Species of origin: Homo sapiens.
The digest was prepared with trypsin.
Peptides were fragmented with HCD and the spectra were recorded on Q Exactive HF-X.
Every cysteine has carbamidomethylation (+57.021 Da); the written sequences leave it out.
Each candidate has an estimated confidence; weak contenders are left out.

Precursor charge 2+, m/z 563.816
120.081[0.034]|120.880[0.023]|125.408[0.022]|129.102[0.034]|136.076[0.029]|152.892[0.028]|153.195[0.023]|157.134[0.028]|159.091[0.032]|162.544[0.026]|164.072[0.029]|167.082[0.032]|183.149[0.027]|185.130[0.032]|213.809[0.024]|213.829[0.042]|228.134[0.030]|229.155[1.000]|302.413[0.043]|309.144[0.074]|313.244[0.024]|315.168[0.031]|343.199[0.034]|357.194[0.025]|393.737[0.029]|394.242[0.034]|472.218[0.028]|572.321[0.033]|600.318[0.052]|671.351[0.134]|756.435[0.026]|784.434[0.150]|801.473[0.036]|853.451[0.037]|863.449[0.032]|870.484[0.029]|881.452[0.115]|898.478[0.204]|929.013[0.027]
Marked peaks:
229.16,y2
898.48,b8
784.43,b7
671.35,b6
881.45,b8-NH3
600.32,b5
343.20,y3
572.32,a5
185.13,int. AL
159.09,Imm-W
315.17,b3
228.13,int. LN
870.48,a8
157.13,int. AL-CO
472.22,int. GEWV
357.19,int. WVA
Rank 1: KGEWVALNPL, 99%
Modified residues: none; Chemical formula: C53H83N13O14; Monoisotopic mass: 1125.6182 Da; Explained intensity: 73%; Backbone bonds with an ion: 5 of 9; Protein: Complement factor H (CFH, P08603); Peptide ends: one end was not made by the enzyme; Residues whose order the peaks leave open: K1-E3, W4-V5, P9-L10